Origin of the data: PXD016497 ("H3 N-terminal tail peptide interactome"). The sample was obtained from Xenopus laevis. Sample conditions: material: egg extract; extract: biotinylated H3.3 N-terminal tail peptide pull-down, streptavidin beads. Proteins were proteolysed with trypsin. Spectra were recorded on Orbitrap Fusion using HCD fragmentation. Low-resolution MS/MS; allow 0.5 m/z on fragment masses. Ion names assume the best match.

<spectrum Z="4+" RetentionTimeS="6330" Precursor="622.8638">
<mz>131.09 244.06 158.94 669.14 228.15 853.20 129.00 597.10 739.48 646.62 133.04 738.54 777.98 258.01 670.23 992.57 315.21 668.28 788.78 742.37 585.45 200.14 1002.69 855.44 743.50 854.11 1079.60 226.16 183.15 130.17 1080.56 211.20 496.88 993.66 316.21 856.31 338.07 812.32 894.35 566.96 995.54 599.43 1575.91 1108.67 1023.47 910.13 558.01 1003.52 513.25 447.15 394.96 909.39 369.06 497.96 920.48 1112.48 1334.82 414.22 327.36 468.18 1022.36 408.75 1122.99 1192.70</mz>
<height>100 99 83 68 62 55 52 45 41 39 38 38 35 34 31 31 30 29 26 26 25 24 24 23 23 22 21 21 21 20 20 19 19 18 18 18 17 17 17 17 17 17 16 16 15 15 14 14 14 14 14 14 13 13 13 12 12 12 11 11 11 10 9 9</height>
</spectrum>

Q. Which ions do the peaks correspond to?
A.
244.06 y2 +PK
315.21 y3 +A
742.37 y7
855.44 y8 +L
992.57 y9 +H
496.88 y9^2+
1079.60 y10 +S
1192.70 y11 +L
597.10 y11^2+
646.62 y12^2+ +V
788.78 y15^2+ +DGI
853.20 y16^2+ +K
909.39 y17^2+ +L
1002.69 y18^2+ +W
669.14 y18^3+
258.01 b3 +SAV
599.43 b11^2+
1122.99 b21^2+
129.00 y1-H2O
226.16 y2-H2O
369.06 b4-NH3
468.18 b5-NH3
894.35 b8-H2O
131.09 a2
993.66 y9 M+1

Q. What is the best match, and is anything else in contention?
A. SAVQVWLKDGIVLSHLINSLAPK (firm)